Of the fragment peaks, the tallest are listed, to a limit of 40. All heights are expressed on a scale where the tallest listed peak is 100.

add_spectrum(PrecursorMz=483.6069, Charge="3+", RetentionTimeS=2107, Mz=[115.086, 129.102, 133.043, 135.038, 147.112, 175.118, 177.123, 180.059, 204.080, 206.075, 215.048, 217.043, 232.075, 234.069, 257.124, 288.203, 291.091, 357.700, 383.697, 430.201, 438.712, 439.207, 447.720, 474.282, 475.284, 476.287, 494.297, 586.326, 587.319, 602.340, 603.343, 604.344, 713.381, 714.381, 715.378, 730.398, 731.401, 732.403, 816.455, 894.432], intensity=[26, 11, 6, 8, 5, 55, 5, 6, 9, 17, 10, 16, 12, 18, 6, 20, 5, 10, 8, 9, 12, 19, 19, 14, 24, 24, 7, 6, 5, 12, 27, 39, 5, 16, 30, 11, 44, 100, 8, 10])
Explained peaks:
  175.118 y1
  288.203 y2
  816.455 y7
Candidate: IEYVKDGKVEIR
How sure: probable
Also possible: n/a
PTMs: none
Chemical formula: C65H109N17O20
Calculated mass: 1447.8035 Da
Explained intensity: 12%
Bonds covered: 3 of 11
Neutral mass: 1447.799 Da

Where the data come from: Recorded for this sample: organism: Brassica napus; material: rapeseed protein isolate; extract: alkaline extraction, acid precipitation, soluble at pH 7.2, ultrafiltration 3 kDa. enzyme=trypsin. Acquisition details: instrument Orbitrap Exploris 480, fragmentation HCD.